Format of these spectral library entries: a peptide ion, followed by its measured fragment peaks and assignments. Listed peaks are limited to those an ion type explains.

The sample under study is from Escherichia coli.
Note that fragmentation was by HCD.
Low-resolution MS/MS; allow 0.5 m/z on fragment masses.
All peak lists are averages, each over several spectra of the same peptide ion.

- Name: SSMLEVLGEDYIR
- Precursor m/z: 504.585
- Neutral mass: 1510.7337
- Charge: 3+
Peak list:
288.15 / 214 = y2 or b3-H2O
306.16 / 60 = b3
419.23 / 163 = b4
451.27 / 258 = y3
452.19 / 65 = y3 iso1
530.25 / 82 = b5-H2O
548.25 / 106 = b5
566.29 / 364 = y4
567.21 / 100 = y4 iso1
629.28 / 45 = b6-H2O
647.41 / 65 = b6
677.34 / 38 = y5-H2O
695.39 / 155 = y5
752.35 / 1000 = y6
753.33 / 401 = y6 iso1
865.46 / 166 = y7
866.59 / 84 = y7 iso1
964.62 / 41 = y8
ID confidence: very strong, 99%

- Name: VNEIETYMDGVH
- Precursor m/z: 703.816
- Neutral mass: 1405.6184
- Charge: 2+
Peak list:
136.12 / 121 = imm(Y)
156.18 / 203 = y1
197.20 / 188 = b2-NH3
214.09 / 518 = b2
312.18 / 261 = y3
315.23 / 142 = a3
343.12 / 1000 = b3
361.18 / 225 = y6^2
427.25 / 177 = y4
456.28 / 173 = b4
557.23 / 111 = a5
558.23 / 223 = y5
686.36 / 195 = b6
721.35 / 144 = y6
804.33 / 83 = y7-H2O
822.38 / 249 = y7
933.42 / 99 = y8-H2O
951.35 / 492 = y8
1064.43 / 264 = y9
1193.50 / 237 = y10
ID confidence: very strong, 99%

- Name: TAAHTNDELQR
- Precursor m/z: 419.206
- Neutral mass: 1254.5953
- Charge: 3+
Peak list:
209.12 / 467 = y3^2
244.19 / 116 = b3
286.26 / 196 = y2-NH3
303.25 / 350 = y2
353.29 / 197 = a4
416.29 / 469 = y3
438.26 / 76 = y7^2
498.00 / 585 = y8-H2O^2
506.88 / 308 = y8^2
527.35 / 258 = y4-H2O
545.43 / 172 = y4
578.11 / 68 = y10^2
660.47 / 169 = y5
693.33 / 61 = b7-H2O
711.42 / 119 = b7
774.43 / 235 = y6
840.30 / 114 = b8
857.53 / 177 = y7-H2O
858.52 / 103 = y7-H2O iso1
875.50 / 1000 = y7
876.47 / 385 = y7 iso1
ID confidence: very strong, 99%